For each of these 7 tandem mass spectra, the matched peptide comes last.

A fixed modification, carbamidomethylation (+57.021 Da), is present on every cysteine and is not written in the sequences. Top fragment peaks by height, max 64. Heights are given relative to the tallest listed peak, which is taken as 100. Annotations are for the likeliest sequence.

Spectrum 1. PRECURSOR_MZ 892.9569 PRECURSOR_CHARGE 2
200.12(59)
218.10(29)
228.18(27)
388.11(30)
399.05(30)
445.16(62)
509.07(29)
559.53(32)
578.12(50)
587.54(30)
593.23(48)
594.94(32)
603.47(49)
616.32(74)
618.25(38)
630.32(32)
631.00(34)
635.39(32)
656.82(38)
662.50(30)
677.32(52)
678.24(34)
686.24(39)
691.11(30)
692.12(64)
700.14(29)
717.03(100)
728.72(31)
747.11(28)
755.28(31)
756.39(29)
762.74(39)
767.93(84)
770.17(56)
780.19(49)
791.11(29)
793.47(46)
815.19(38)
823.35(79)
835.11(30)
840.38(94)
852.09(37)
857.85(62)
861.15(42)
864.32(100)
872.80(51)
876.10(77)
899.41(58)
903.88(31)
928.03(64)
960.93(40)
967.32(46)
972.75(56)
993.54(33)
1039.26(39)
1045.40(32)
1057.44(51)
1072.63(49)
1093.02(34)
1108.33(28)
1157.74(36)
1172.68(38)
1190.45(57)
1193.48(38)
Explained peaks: 1057.44 = y10; 399.05 = b4; 700.14 = a7
Hits:
* NANVNTNPM(+15.99)GINLAGIR (90%)
Bond coverage: 2 of 16
Measured neutral mass: 1783.899 Da
Order not fixed by the main ion series: N1-V4, N5-N7, P8-R17

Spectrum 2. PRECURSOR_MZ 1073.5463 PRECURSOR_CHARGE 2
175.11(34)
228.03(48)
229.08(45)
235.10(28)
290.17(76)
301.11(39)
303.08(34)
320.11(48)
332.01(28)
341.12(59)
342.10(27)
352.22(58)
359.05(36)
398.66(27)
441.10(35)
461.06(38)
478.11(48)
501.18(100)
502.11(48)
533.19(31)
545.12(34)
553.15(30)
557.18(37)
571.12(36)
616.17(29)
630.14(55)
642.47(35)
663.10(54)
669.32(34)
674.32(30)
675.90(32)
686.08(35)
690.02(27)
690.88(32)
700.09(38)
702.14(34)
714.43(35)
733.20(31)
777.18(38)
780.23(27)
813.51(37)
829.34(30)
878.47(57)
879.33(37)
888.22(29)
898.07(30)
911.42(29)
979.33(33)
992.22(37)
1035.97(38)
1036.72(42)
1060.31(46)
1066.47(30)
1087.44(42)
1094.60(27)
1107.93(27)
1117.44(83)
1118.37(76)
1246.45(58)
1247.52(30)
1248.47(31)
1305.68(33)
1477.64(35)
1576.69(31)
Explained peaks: 175.11 = y1; 1117.44 = y9; 1246.45 = y10; 228.03 = b2; 341.12 = b3; 571.12 = b5; 320.11 = y2-H2O; 888.22 = y7-H2O; 553.15 = b5-H2O; 1247.52 = y10 isotope
Hits:
* LNLMVVDDEPNNLDLLYR (90%)
Bond coverage: 6 of 17
Measured neutral mass: 2145.078 Da
Order not fixed by the main ion series: L1-N2, M4-V5, V6-D8, P10-Y17

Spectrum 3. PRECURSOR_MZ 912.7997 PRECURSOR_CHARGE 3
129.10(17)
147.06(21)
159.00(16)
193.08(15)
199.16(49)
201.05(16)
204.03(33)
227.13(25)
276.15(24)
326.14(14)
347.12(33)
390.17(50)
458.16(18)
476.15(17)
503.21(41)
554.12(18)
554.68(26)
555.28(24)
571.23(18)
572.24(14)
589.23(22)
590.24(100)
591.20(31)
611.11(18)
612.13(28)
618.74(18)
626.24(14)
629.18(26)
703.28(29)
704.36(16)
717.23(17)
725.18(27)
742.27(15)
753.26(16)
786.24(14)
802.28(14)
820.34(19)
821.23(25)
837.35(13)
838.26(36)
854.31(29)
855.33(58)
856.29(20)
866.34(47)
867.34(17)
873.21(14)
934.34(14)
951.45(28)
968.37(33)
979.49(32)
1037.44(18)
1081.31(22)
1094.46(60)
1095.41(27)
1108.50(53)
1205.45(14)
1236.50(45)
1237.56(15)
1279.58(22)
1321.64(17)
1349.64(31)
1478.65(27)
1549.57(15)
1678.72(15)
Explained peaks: 147.06 = y1; 204.03 = y2; 390.17 = y4; 503.21 = y5; 590.24 = y6; 703.28 = y7; 866.34 = y8; 1037.44 = y10; 1094.46 = y11; 1279.58 = y13; 227.13 = b2; 626.24 = b6; 855.33 = b8; 968.37 = b9; 129.10 = y1-H2O; 1205.45 = y12-NH3; 837.35 = b8-H2O; 838.26 = b8-NH3; 951.45 = b9-NH3; 1108.50 = b22-H2O++; 199.16 = a2; 591.20 = y6 isotope; 704.36 = y7 isotope; 856.29 = b8 isotope; 867.34 = y8 isotope; 1095.41 = y11 isotope
Hits:
* IILGNDNDIIFAGTGQGGNYISLGEGK (99%)
Bond coverage: 14 of 26
Measured neutral mass: 2735.377 Da
Order not fixed by the main ion series: L3-D6, N7-D8, I10-T14, G15-Q16, G18-N19, G24-E25

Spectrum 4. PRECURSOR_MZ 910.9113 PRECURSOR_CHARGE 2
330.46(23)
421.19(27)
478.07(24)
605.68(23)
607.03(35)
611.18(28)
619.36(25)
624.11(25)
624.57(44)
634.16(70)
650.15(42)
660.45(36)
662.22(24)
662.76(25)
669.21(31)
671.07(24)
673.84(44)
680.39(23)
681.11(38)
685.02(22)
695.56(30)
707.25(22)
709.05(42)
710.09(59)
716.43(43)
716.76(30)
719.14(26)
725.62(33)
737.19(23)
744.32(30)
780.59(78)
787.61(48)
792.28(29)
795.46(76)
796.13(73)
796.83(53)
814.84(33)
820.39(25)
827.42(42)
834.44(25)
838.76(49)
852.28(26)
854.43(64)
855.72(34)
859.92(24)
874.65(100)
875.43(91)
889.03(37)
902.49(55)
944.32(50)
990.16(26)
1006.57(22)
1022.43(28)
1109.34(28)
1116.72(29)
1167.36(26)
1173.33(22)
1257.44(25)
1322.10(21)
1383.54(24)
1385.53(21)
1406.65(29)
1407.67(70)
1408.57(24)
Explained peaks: 478.07 = y4; 634.16 = y6; 792.28 = y8; 1173.33 = y11; 725.62 = y13++; 707.25 = a6
Hits:
* NKEEFSFM(+15.99)SAGVSSER (90%)
Bond coverage: 5 of 15
Measured neutral mass: 1819.808 Da
Order not fixed by the main ion series: N1-E3, E4-F5, S6-M8, S9-A10, G11-V12, S13-R16

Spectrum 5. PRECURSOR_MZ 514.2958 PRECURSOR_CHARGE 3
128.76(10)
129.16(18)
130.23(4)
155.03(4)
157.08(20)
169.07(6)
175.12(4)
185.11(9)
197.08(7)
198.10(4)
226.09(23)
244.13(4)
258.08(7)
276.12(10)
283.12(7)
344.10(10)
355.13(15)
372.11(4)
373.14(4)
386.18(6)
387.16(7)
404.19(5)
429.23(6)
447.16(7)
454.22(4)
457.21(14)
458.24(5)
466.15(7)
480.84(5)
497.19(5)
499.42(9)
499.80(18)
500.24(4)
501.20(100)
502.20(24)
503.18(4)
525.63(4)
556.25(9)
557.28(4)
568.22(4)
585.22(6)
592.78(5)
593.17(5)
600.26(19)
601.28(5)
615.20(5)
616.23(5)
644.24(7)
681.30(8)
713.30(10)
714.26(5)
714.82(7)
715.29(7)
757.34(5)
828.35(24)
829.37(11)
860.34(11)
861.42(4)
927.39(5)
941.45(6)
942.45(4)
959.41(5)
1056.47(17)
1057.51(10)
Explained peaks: 276.12 = y2; 404.19 = y3; 501.20 = y4; 600.26 = y5; 713.30 = y6; 860.34 = y7; 959.41 = y8; 1056.47 = y9; 592.78 = y10++; 185.11 = b2; 681.30 = b7; 828.35 = b8; 941.45 = b9; 258.08 = y2-H2O; 386.18 = y3-H2O; 157.08 = a2; 457.21 = a5; 502.20 = y4 isotope; 601.28 = y5 isotope; 829.37 = b8 isotope; 861.42 = y7 isotope; 1057.51 = y9 isotope
Hits:
* LAGDKPVFLVPQEK (99%)
Bond coverage: 10 of 13
Measured neutral mass: 1539.866 Da
Order not fixed by the main ion series: L1-A2, G3-D4, E13-K14

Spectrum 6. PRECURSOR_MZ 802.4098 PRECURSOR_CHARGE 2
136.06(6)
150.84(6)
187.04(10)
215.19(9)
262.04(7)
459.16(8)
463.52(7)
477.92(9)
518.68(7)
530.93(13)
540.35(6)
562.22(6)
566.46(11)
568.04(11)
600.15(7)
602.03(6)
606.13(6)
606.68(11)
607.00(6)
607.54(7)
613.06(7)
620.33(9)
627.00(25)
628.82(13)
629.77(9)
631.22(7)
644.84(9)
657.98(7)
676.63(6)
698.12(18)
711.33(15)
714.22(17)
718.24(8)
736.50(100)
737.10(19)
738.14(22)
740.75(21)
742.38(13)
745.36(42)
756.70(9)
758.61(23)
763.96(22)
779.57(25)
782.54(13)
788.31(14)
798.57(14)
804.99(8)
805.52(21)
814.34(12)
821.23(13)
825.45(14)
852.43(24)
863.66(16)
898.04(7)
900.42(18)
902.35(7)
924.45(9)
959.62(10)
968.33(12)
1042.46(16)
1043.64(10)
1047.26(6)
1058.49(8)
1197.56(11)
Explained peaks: 742.38 = y7; 900.42 = y9; 1042.46 = y11; 215.19 = b2; 562.22 = b5; 1058.49 = b11; 825.45 = y8-H2O; 187.04 = a2; 1043.64 = y11 isotope
Hits:
* TLEAM(+15.99)AAGTPVVASNR (90%)
Bond coverage: 5 of 15
Measured neutral mass: 1602.805 Da
Order not fixed by the main ion series: T1-L2, E3-M5, G8-T9, P10-V11, V12-R16

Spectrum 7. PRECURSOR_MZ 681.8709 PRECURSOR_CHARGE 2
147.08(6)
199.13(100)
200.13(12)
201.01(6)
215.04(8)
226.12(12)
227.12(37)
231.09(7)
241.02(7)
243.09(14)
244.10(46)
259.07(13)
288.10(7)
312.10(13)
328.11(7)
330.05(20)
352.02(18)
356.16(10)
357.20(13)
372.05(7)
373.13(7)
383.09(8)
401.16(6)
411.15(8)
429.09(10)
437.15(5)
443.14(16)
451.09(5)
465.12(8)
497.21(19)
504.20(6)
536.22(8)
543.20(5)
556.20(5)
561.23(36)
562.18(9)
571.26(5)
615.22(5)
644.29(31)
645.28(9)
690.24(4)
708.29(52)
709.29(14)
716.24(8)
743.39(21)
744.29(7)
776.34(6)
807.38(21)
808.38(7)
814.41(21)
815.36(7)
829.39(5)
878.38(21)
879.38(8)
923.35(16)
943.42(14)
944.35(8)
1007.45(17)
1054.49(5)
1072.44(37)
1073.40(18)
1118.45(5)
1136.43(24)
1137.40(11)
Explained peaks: 147.08 = y1; 244.10 = y2; 357.20 = y3; 504.20 = y4; 561.23 = y5; 708.29 = y6; 807.38 = y7; 878.38 = y8; 1007.45 = y9; 1136.43 = y10; 227.12 = b2; 356.16 = b3; 556.20 = b5; 226.12 = y2-H2O; 543.20 = y5-H2O; 1118.45 = y10-H2O; 199.13 = a2; 328.11 = a3; 562.18 = y5 isotope; 709.29 = y6 isotope; 808.38 = y7 isotope; 879.38 = y8 isotope; 1137.40 = y10 isotope
Hits:
* IIEEAVFGM(+15.99)LPK (99%)
Bond coverage: 10 of 11
Measured neutral mass: 1361.727 Da
Order not fixed by the main ion series: none

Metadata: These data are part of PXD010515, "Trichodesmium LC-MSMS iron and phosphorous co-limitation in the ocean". This one is from Trichodesmium erythraeum IMS101. Experimental condition: strain: IMS101. For digestion, trypsin was used. Run on Orbitrap Fusion. Fragment masses are of low resolution, good to about 0.5 m/z.